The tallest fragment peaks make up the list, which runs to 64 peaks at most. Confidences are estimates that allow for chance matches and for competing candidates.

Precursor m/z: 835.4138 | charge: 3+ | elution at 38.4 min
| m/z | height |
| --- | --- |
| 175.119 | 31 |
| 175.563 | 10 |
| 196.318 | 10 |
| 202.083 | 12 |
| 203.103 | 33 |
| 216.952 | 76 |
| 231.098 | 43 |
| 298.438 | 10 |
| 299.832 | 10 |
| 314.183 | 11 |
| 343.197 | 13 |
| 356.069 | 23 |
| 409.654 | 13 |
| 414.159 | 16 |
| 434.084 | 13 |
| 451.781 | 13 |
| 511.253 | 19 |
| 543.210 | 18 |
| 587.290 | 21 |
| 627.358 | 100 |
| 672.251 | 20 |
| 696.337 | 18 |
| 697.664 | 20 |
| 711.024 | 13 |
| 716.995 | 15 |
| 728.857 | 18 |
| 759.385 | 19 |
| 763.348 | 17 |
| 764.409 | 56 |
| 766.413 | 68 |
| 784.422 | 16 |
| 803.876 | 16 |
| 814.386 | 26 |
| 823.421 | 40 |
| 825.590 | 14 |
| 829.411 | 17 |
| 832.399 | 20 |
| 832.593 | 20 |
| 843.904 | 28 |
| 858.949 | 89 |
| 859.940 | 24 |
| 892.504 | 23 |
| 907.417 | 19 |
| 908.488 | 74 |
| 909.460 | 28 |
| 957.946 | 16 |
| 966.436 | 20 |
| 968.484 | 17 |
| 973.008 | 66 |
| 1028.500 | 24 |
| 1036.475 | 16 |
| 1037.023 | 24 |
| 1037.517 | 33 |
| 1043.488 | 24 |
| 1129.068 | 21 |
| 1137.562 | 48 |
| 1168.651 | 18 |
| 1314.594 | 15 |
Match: TESNQEVANPEHYIKHPLQNR
Confidence: very strong, 99%
PTMs: none | Share of listed intensity explained: 55% | Bond coverage: 12 of 20 | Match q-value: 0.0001 | Source protein: Eukaryotic translation initiation factor 4E (Eif4e, P63073) | Location: 22-42 | Taxon: Mus musculus | Observed mass: 2503.220 Da | Order taken from the database: T1-E2, S3-N4, P10-H12, Y13-I14, P17-N20
Matched peaks:
175.119: y1
202.083: int. SN
203.103: a2
231.098: b2
314.183: y5^2+
414.159: b4-18
543.210: b5-17
627.358: y5
672.251: b6-17
764.409: y6
766.413: y12^2+
823.421: y13^2+
829.411: precursor-18^3+
858.949: y14^2+
892.504: y7
908.488: y15^2+
973.008: y16^2+
1037.023: y17^2+
1037.517: y17^2+ iso1
1129.068: y19-17^2+
1137.562: y19^2+
1168.651: y9

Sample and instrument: The sample was obtained from Mus musculus. The study asks which proteins bind ARAF in NRAS-mutated mouse melanoma cells. Endogenous ARAF was immunoprecipitated from ARAF-only cells (BRAF and CRAF double knockout, 5 replicates) and from control cells with shRNA knockdown of ARAF (4 replicates). The immune complexes were compared by label-free quantitative LC-MS/MS. Experimental condition: strain: NRAS-mutated mouse melanoma cells; material: cultured melanoma cells; medium: HAM F-12 with 10% fetal bovine serum; extract: anti-ARAF immunoprecipitation, on-bead tryptic digest. Proteolysis: trypsin. The instrument was Q Exactive HF-X, and the fragmentation method was HCD.